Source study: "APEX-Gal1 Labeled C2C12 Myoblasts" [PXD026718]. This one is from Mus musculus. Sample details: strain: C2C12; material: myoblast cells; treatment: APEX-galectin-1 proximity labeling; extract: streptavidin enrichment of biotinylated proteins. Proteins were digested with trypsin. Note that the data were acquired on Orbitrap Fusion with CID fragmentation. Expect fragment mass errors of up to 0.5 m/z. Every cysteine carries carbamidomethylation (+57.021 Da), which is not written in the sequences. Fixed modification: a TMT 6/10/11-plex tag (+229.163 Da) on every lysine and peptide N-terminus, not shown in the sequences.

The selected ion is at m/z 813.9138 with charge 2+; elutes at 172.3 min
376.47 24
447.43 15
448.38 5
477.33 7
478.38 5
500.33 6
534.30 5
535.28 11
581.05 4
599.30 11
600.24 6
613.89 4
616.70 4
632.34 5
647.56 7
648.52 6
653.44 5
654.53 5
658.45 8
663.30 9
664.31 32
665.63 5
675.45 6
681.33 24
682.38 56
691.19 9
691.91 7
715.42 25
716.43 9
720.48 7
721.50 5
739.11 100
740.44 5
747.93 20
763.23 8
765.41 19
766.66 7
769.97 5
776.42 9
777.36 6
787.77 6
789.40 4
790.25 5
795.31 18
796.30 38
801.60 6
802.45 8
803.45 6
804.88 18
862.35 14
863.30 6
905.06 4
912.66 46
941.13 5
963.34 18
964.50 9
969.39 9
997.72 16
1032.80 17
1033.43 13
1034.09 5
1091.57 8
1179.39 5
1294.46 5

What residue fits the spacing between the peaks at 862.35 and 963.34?
The observed gap, 100.99, agrees with the residue mass of threonine (T), 101.05.

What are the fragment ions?
y(6) = 658.45, y(7) = 715.42, y(8) = 862.35, y(9) = 963.34, b(4) = 664.31, b(5) = 765.41, b(6) = 912.66, b(7) = 969.39, b(10) = 1294.46, precursor-H2O++ = 804.88, y(7) isotope = 716.43, y(8) isotope = 863.30, y(9) isotope = 964.50

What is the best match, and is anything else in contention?
DFTATFGPLDSLN [0.99]